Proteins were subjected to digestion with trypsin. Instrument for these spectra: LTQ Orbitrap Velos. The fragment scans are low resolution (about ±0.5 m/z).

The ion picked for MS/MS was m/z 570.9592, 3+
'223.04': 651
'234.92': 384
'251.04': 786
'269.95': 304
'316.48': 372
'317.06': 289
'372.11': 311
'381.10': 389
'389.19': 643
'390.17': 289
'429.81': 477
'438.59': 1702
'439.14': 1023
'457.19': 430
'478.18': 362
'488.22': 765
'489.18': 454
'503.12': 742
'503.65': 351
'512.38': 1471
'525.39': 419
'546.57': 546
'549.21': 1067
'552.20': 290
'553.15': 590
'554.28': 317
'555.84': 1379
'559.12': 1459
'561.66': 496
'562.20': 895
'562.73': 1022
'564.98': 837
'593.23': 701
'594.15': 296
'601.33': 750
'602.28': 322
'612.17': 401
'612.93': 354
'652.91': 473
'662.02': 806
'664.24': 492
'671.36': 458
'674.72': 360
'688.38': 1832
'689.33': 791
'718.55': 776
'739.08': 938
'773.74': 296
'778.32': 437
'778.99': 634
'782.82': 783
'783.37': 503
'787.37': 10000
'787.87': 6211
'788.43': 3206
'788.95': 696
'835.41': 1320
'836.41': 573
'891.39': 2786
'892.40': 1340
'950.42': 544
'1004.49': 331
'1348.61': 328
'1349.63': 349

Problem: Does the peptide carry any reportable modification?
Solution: Nope.

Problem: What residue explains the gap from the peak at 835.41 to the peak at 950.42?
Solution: The interval measures 115.01 and matches aspartate (D), residue mass 115.03.

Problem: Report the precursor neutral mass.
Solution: Computed: 1709.856 Da. Method: (m/z − 1.00728) × 3.

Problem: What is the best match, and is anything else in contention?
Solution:
1. HPKPGDEDFSIVLEK, probability 99%

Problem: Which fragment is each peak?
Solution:
m/z 389.19: y3
m/z 488.22: y4
m/z 601.33: y5
m/z 688.38: y6
m/z 835.41: y7
m/z 950.42: y8
m/z 1348.61: y12
m/z 674.72: y12^2+
m/z 739.08: y13^2+
m/z 787.37: y14^2+
m/z 234.92: b2
m/z 381.10: b7^2+
m/z 438.59: b8^2+
m/z 512.38: b9^2+
m/z 555.84: b10^2+
m/z 612.17: b11^2+
m/z 662.02: b12^2+
m/z 718.55: b13^2+
m/z 782.82: b14^2+
m/z 671.36: y6-NH3
m/z 564.98: p-H2O^3+
m/z 602.28: y5 isotope
m/z 689.33: y6 isotope
m/z 836.41: y7 isotope